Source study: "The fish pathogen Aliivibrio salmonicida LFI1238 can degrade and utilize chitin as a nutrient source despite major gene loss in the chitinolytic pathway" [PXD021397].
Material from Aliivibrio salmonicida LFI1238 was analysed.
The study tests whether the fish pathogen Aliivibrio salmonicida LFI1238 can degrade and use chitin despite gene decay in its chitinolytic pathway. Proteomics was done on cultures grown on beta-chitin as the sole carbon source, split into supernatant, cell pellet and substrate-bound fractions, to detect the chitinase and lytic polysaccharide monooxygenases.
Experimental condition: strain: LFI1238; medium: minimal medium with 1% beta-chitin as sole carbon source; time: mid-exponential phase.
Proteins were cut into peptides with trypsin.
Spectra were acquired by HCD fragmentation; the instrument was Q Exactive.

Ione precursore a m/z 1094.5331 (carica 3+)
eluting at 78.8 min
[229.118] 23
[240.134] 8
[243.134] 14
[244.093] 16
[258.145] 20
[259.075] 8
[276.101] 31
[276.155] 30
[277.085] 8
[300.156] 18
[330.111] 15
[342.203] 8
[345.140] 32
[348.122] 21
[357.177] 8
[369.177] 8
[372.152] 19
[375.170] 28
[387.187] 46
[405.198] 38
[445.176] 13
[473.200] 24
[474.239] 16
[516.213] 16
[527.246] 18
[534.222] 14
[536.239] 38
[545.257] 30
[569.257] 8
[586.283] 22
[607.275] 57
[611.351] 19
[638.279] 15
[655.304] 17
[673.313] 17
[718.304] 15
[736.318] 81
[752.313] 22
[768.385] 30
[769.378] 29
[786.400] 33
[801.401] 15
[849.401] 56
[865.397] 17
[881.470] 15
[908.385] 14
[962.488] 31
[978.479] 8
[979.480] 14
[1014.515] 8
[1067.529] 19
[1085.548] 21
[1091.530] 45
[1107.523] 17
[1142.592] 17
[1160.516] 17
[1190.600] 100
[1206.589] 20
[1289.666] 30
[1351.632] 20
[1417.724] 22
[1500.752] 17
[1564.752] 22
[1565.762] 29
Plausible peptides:
1) SITNEQILDAVAEM[Oxidation]SVM[Oxidation]QVVELIEAMEEK, almost certain, 99%
PTMs: oxidation on M14 and oxidation on M17 | Formula: C138H233N33O52S3 | Calculated monoisotopic mass: 3280.5764 Da | Precursor mass error: +0.3 ppm | Cleavages seen: 17 of 28 | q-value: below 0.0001 | Protein: Large ribosomal subunit protein bL12 (rplL, B6ENR4) | Position in protein: 2-30 | Taxon: Aliivibrio salmonicida | Order taken from the database: S1-E5, L8-D9, V11-V16, E28-K29
Labelled peaks:
ion	m/z
internal LD	229.118
internal EL	243.134
internal NE	244.093
y2-H2O	258.145
internal EM[Oxidation]-H2O	259.075
internal M[Oxidation]Q	276.101
y2	276.155
internal EM[Oxidation]	277.085
internal LDA	300.156
internal AEM[Oxidation]-H2O	330.111
internal ILD	342.203
internal TNE	345.140
internal AEM[Oxidation]	348.122
internal DAVA	357.177
internal NEQ	372.152
internal VM[Oxidation]Q	375.170
y3-H2O	387.187
y3	405.198
internal TNEQ	473.200
internal VM[Oxidation]QV	474.239
b5-H2O	527.246
y4	536.239
b5	545.257
y5	607.275
b6-H2O	655.304
b6	673.313
y6-H2O	718.304
y6	736.318
b7-H2O	768.385
b7-NH3	769.378
b7	786.400
y7	849.401
b8-H2O	881.470
y8	962.488
b9	1014.515
b10-H2O	1067.529
b10	1085.548
y9	1091.530
y10	1190.600
y11	1289.666
y12	1417.724
y13-CH4SO	1500.752
y13	1564.752
y13+i	1565.762